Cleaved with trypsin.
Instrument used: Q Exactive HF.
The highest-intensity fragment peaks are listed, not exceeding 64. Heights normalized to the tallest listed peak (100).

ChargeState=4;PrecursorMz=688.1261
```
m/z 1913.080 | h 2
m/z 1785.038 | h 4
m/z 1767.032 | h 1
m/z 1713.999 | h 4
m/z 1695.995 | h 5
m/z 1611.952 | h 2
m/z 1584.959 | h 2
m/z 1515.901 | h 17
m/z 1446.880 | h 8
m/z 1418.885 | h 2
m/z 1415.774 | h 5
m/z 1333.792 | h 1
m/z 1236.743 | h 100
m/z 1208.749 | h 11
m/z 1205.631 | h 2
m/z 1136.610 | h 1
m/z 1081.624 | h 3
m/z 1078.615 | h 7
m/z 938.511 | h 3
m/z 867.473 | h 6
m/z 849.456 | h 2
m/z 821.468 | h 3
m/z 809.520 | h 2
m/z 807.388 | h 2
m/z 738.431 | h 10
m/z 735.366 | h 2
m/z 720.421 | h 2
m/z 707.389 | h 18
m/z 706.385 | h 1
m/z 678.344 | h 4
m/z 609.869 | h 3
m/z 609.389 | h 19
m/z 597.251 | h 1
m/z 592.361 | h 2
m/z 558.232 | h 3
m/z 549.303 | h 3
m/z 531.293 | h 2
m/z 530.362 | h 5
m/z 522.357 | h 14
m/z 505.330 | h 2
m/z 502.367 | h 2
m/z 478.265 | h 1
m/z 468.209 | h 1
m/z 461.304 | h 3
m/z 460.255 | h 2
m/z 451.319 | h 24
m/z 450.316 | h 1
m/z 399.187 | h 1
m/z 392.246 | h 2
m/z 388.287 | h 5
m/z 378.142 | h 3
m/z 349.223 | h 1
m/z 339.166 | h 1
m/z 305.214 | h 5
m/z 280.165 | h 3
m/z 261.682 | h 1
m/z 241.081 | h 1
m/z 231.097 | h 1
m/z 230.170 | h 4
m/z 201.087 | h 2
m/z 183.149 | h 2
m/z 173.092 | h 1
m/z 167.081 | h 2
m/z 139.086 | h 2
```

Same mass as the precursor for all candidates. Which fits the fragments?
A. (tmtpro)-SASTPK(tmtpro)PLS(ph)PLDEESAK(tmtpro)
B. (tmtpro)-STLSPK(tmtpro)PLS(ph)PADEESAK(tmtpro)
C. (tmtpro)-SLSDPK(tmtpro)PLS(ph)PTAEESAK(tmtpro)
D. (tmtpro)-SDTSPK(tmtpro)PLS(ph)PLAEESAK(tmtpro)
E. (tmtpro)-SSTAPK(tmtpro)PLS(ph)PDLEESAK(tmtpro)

Choice C, (tmtpro)-SLSDPK(tmtpro)PLS(ph)PTAEESAK(tmtpro). Number of matched b and y ions: 7 for A, 7 for B, 15 for C, 8 for D and 7 for E.

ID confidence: 99%
Explained peaks:
451.319: y1
522.357: y2
261.682: y2++
609.389: y3
738.431: y4
867.473: y5
938.511: y6
1136.610: y8
392.246: b1
505.330: b2
592.361: b3
707.389: b4
1236.743: b6
1333.792: b7
1446.880: b8
720.421: y4-H2O
849.456: y5-H2O
1205.631: y9-H3PO4
1415.774: y11-H3PO4
609.869: b6-H2O++
1515.901: b9-H3PO4
1713.999: b11-H3PO4
1785.038: b12-H3PO4
1208.749: a6
1418.885: a8
173.092: internal-TA
201.087: internal-AE
378.142: internal-PLS(ph)
399.187: internal-PTAE
502.367: internal-PK(tmtpro)-CO
530.362: internal-PK(tmtpro)
305.214: cleaved tag